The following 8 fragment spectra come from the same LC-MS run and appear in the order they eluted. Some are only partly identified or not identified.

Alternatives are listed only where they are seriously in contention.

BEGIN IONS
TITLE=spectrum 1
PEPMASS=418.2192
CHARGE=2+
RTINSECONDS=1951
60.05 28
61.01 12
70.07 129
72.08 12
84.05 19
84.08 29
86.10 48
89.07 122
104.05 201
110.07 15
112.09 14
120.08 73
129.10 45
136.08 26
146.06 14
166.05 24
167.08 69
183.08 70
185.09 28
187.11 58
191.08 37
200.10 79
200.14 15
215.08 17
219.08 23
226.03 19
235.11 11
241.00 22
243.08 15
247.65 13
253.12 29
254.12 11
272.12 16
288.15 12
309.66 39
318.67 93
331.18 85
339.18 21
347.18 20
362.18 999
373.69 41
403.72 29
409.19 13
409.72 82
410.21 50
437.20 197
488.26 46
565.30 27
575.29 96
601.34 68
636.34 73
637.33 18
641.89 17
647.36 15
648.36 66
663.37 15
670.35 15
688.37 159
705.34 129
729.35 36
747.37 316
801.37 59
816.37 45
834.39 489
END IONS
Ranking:
1) AQAKPSSF | 0.90
Chemical formula: C37H58N10O12 | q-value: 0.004 | Source protein: Cordon-bleu protein-like 1 (COBLL1, Q53SF7) | Order taken from the database: A1-Q2, P5-S6
Assignments:
Imm-S: 60.05
Imm-P: 70.07
Imm-Q-NH3: 84.05
Imm-K-NH3: 84.08
Imm-F: 120.08
b2-NH3: 183.08
b2: 200.10
y2-H2O: 235.11
y2: 253.12
b3-NH3: 254.12
y6(2+): 318.67
y7-H2O(2+): 373.69
y4: 437.20
y5: 565.30
y6: 636.34
b7: 670.35
y7-NH3: 747.37

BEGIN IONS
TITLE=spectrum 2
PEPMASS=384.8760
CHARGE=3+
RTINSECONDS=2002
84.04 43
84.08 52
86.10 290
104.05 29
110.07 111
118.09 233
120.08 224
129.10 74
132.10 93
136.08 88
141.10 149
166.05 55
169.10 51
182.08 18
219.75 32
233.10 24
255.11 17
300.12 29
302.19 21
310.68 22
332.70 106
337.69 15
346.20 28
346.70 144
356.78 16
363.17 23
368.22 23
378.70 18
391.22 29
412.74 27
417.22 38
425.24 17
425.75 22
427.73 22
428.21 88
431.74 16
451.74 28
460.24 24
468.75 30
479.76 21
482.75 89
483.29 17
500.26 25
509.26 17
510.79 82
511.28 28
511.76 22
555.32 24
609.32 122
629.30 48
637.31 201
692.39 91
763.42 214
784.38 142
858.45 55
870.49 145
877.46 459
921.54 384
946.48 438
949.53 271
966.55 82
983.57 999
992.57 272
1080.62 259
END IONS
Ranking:
1) TPRLSHANSAV | 0.95
Chemical formula: C48H81N17O16 | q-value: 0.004 | Order taken from the database: T1-S5
Assignments:
Imm-L/I: 86.10
Imm-H: 110.07
y1: 118.09
b6-H2O(2+): 337.69
b6(2+): 346.70
y9-H2O(2+): 468.75
b9(2+): 482.75
b10-H2O(2+): 509.26
b5: 555.32
b6: 692.39
b7: 763.42
b8: 877.46
b9-H2O: 946.48

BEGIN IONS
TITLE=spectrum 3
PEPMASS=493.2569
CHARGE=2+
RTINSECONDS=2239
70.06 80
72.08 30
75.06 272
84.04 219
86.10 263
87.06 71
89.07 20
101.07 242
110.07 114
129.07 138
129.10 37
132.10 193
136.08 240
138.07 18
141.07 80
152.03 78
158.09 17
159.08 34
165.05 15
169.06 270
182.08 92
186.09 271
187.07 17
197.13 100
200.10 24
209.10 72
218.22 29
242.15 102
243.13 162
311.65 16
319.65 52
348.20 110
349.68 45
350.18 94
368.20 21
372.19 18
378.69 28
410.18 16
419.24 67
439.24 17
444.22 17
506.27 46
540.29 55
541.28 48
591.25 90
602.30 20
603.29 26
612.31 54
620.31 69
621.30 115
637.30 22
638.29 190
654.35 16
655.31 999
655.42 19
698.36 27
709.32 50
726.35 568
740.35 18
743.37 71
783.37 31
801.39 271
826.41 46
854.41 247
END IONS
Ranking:
1) NPRATDAQL | 0.95
Chemical formula: C40H68N14O15 | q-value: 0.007 | Source protein: Lipopolysaccharide-responsive and beige-like anchor protein (LRBA, P50851) | Order taken from the database: N1-R3
Assignments:
Imm-P: 70.06
Imm-Q-NH3: 84.04
Imm-L/I: 86.10
a1: 87.06
Imm-Q: 101.07
y1: 132.10
int. DA-CO: 159.08
int. DA: 187.07
int. AQ: 200.10
y2-H2O: 242.15
y2-NH3: 243.13
b6-NH3(2+): 319.65
b3: 368.20
b4: 439.24
int. RATD: 444.22
b5: 540.29
int. PRATD: 541.28
int. PRATDA: 612.31
b6-H2O: 637.30
b6-NH3: 638.29
b6: 655.31
a7: 698.36
b7-NH3: 709.32
b7: 726.35
b8: 854.41

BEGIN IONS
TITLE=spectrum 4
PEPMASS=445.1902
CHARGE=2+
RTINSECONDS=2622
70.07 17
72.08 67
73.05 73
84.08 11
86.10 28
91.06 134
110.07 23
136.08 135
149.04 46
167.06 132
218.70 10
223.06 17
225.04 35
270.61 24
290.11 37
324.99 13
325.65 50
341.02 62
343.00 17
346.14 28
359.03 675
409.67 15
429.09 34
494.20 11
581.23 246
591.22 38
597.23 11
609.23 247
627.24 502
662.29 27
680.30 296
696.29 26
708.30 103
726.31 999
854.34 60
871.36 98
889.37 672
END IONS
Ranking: unidentified

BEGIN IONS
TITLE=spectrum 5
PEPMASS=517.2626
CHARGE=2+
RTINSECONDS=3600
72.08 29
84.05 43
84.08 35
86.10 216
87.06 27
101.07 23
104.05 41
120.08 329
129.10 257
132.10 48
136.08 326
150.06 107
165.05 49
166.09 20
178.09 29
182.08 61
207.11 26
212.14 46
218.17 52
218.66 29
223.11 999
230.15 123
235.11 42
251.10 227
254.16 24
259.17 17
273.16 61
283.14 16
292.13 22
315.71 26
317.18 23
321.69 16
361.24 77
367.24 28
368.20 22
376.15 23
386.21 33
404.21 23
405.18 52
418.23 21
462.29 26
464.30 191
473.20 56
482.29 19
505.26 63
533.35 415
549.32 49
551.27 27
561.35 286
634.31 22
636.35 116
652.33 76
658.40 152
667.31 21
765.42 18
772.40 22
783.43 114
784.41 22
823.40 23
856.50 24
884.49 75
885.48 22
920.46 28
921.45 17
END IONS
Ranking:
1) SYFSSTKTL | 0.95
Chemical formula: C47H72N10O16 | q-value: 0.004 | Source protein: 3',5'-cyclic-AMP phosphodiesterase 4B (PDE4B, Q07343) | Order taken from the database: S1-Y2, K7-T8
Assignments:
Imm-K-NH3: 84.08
Imm-L/I: 86.10
Imm-F: 120.08
y1: 132.10
Imm-Y: 136.08
int. FS-CO: 207.11
int. TK-H2O: 212.14
a2: 223.11
int. TK: 230.15
int. FS: 235.11
b2: 251.10
int. STK: 317.18
y3: 361.24
int. SSTK: 404.21
y4: 462.29
y5: 549.32
y6: 636.35
y7-H2O: 765.42
y7: 783.43
Likely interfering peptide: LPRPPPPEM (2+), giving y1 150.06, b3 367.24, y3 376.15, b4 464.30, y4 473.20, b5 561.35, y6 667.31

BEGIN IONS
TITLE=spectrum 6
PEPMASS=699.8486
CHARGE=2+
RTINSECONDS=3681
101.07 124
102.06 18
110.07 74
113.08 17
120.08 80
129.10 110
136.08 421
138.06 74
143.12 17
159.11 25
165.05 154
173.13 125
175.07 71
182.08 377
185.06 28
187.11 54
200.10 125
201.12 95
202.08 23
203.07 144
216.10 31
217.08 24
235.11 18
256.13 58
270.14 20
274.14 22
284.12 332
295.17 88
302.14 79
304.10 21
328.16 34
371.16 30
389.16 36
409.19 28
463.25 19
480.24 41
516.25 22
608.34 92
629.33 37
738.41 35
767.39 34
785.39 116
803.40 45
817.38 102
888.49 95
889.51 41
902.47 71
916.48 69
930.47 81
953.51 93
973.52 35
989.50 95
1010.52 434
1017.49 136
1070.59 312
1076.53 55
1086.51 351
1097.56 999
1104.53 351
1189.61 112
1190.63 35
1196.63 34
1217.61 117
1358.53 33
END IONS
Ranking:
1) DSVSGSQRISSIY | 0.99
Chemical formula: C58H95N17O23 | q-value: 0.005 | Source protein: Structural maintenance of chromosomes protein 1A (SMC1A, Q14683) | Order taken from the database: D1-S2, S6-Q7
Assignments:
Imm-Q: 101.07
Imm-Y: 136.08
int. SV-CO: 159.11
int. IS-CO: 173.13
a2: 175.07
y1: 182.08
b2-H2O: 185.06
int. SV: 187.11
int. IS: 201.12
b2: 203.07
int. SQ: 216.10
a3: 274.14
b3-H2O: 284.12
y2: 295.17
b3: 302.14
b4-H2O: 371.16
b4: 389.16
b8(2+): 409.19
y6: 738.41
b8: 817.38
a9: 902.47
b9: 930.47
y8: 953.51
a10: 989.50
y9: 1010.52
b10: 1017.49
a11: 1076.53
y10: 1097.56
b11: 1104.53
a12: 1189.61
y11: 1196.63
b12: 1217.61

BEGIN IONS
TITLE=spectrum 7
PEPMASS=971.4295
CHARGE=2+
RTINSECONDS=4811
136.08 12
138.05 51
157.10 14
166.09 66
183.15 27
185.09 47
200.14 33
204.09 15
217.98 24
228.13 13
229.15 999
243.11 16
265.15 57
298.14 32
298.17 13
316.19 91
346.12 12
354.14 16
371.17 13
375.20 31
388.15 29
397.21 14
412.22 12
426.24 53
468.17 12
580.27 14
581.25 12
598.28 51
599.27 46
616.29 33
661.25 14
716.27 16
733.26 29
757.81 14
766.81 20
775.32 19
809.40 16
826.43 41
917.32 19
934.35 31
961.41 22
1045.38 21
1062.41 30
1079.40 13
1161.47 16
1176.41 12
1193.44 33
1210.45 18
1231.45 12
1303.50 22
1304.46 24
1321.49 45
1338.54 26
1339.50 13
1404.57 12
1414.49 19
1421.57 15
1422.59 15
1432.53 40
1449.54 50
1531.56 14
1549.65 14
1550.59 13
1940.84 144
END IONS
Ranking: unassigned

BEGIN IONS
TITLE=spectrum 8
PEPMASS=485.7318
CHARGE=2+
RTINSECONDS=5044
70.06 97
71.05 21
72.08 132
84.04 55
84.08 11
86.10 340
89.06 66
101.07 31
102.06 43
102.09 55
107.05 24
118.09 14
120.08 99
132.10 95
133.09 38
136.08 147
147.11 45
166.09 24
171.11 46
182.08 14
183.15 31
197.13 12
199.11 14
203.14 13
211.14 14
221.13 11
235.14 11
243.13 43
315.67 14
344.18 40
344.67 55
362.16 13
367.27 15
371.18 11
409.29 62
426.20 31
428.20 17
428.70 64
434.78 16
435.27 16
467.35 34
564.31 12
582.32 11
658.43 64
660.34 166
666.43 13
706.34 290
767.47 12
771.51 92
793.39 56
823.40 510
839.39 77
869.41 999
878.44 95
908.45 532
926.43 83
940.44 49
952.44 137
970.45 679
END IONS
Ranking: unassigned

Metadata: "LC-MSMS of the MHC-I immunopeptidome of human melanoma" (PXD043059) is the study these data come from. Taxon: Homo sapiens. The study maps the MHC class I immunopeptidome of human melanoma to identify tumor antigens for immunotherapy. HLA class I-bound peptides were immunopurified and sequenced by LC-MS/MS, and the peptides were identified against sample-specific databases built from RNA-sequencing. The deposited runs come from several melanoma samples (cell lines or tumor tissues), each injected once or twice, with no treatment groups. The sample: extract: MHC class I immunoprecipitated peptides. No digest: the peptides were measured without adding a protease. Mass spectrometer: orbitrap.